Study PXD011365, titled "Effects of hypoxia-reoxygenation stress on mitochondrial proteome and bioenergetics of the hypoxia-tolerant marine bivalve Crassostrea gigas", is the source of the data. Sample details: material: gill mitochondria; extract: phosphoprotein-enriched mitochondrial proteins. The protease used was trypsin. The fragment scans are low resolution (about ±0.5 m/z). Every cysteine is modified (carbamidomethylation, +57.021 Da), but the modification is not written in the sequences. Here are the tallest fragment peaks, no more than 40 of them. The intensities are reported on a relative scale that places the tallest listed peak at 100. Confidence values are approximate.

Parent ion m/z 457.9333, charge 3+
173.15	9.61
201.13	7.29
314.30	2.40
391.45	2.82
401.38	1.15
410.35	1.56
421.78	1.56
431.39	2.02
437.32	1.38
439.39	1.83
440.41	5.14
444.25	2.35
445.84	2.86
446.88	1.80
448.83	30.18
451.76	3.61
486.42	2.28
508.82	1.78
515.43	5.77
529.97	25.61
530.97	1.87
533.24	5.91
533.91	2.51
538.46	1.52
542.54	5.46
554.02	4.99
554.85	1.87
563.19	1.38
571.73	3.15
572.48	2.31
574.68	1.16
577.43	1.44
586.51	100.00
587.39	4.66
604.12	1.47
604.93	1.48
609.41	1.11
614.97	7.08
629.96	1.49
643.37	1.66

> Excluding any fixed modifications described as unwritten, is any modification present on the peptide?
No reportable modification.

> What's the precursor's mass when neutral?
The calculation (m/z − 1.00728) × 3 returns 1370.778 Da.

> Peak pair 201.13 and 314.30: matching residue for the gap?
Spacing 113.17 -> leucine or isoleucine (L/I), residue mass 113.08.

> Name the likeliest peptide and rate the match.
SLISEGVSVKPQK
Conf.: fairly confident, 95%

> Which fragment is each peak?
486.42 y9++
529.97 y10++
586.51 y11++
201.13 b2
314.30 b3
173.15 a2

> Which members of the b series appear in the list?
b2 and b3.

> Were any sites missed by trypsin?
No missed cleavages.

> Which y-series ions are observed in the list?
y9, y10 and y11.

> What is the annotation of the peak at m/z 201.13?
m/z 201.13 represents b2, namely the first 2 residues (SL), charge 1+.